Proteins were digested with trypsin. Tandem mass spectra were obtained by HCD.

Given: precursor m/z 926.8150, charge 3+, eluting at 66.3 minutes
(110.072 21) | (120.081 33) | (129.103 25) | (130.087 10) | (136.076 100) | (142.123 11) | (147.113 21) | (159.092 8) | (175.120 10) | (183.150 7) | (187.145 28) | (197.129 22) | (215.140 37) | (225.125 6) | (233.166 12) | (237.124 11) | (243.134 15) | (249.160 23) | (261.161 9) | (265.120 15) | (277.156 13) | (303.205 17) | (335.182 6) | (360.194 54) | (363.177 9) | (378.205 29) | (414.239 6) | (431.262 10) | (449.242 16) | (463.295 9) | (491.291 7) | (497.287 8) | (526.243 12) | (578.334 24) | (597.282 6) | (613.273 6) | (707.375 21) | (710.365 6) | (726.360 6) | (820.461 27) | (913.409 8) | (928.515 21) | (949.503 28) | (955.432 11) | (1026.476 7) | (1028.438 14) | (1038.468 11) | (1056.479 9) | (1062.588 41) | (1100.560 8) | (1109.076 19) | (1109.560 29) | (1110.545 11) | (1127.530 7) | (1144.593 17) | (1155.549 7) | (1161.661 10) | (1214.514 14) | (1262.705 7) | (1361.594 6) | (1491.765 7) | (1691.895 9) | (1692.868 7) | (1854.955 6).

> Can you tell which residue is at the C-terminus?
Lysine (K)

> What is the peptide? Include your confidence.
- ITYIAPAGHYSLNDTVLELEFQGVK: confident, 99%

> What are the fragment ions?
147.113	y1
303.205	y3
431.262	y4
578.334	y5
707.375	y6
820.461	y7
949.503	y8
1062.588	y9
1161.661	y10
1262.705	y11
1491.765	y13
1691.895	y15
1854.955	y16
1109.076	y20++
1144.593	y21++
215.140	b2
378.205	b3
491.291	b4
129.103	y1-H2O
130.087	y1-NH3
414.239	y4-NH3
1100.560	y20-NH3++
197.129	b2-H2O
360.194	b3-H2O
187.145	a2
463.295	a4
225.125	internal-LE-H2O
237.124	internal-TY-CO
243.134	internal-LE
249.160	internal-YI-CO
265.120	internal-TY
277.156	internal-YI
363.177	internal-PAGH
449.242	internal-TYIA
526.243	internal-PAGHY
613.273	internal-PAGHYS
110.072	imm(H)
120.081	imm(F)
136.076	imm(Y)

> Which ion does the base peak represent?
The peak at m/z 136.076 is assigned to imm(Y), which represents the immonium ion of tyrosine.